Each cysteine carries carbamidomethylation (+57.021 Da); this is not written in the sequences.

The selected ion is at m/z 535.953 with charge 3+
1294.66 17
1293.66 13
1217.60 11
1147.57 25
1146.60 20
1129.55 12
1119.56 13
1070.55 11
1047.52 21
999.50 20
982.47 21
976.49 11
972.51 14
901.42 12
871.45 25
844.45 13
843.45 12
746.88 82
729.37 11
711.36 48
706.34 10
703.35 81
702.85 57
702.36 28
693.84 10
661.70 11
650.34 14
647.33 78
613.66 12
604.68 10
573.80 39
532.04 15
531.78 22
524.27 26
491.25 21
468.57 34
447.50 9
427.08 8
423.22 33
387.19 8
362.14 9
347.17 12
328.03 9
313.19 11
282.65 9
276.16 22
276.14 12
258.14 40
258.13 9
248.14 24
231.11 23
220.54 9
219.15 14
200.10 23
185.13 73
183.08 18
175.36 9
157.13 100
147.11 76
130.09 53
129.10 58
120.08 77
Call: LAQFVARNGPEFEK
Confidence: very strong
Intensity explained: 71%
Organism: Trichoplusia ni
Measured neutral mass: 1604.837 Da
Interpreted peaks:
147.11	y1+
276.16	y2+
423.22	y3+
706.34	y6+
976.49	y8+
1047.52	y9+
524.27	y9++
1146.60	y10+
573.80	y10++
1293.66	y11+
647.33	y11++
711.36	y12++
746.88	y13++
185.13	b2+
313.19	b3+
129.10	y1-H2O+
130.09	y1-NH3+
258.14	y2-H2O+
1129.55	y10-NH3+
702.36	y12-H2O++
702.85	y12-NH3++
157.13	a2+
200.10	AQ internal
248.14	QF-CO internal
276.14	QF internal
347.17	AQF internal
120.08	imm. F
703.35	y12-NH3++ 13C
1294.66	y11+ 13C

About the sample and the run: In terms of species, the sample is from Trichoplusia ni. Human UBR4/KCMF1/CALM1 E4 ubiquitin ligase complexes (wild type and deletions of the KCMF1 ZZ-DZB domain, the UBR4 BS2 domain or the UBR4 UBL domain) were purified from insect cells. LC-MS identified insect proteins that copurify with the complexes, looking for proteins lost on domain deletion. Digests with three proteases were used to map the native N-termini of the copurified proteins. Each run is a combined search result covering several complex variants. Protein digestion was performed with trypsin. Fragmentation was carried out by HCD, with Orbitrap Exploris 480 as the instrument.